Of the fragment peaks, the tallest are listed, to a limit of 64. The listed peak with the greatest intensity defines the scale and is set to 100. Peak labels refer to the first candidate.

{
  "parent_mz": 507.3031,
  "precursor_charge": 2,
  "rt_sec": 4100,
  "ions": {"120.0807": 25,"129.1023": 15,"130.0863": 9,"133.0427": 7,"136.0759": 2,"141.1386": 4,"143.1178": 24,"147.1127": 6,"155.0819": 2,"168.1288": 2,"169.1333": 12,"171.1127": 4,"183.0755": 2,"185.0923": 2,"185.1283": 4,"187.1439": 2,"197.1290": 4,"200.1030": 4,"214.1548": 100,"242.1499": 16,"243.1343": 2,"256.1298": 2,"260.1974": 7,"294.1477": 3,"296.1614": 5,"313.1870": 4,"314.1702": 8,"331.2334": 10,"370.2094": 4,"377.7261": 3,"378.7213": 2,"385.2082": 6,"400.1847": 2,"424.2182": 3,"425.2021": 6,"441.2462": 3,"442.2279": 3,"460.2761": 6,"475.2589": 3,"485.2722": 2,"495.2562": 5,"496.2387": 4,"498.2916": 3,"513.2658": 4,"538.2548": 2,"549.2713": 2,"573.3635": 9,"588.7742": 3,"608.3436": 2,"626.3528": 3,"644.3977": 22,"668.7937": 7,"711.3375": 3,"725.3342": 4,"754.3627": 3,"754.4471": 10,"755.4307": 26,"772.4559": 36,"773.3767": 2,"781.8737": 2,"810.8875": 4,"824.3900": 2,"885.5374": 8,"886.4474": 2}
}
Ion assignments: 147.11 = y1 +K, 260.20 = y2 +L, 331.23 = y3 +A, 460.28 = y4 +E, 573.36 = y5 +L, 644.40 = y6 +A, 772.46 = y7 +Q, 885.54 = y8 +L, 242.15 = b2 +[Carbamidomethyl]-AL, 370.21 = b3 +Q, 441.25 = b4 +A, 129.10 = y1-18, 130.09 = y1-17, 754.45 = y7-18, 755.43 = y7-17, 377.73 = y7-18^2+, 424.22 = b4-17, 214.15 = a2, 185.13 = internal-AL, 200.10 = internal-QA, 243.13 = internal-LE, 296.16 = internal-ALE-18, 313.19 = internal-LQA, 314.17 = internal-ALE, 385.21 = internal-ALEA, 442.23 = internal-QALE
Rank 1: [Carbamidomethyl]-ALQALEALK
Reliability: fair
Precursor neutral mass: 1012.592 Da

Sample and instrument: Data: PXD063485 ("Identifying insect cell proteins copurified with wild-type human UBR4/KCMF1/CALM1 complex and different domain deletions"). Sample origin: Trichoplusia ni. Sample conditions: strain: High Five cells; material: purified recombinant human UBR4/KCMF1/CALM1 complex with copurified insect proteins; extract: HisTrap affinity and size-exclusion purification. Digestion: trypsin. Spectra from Orbitrap Exploris 480, fragmentation method HCD.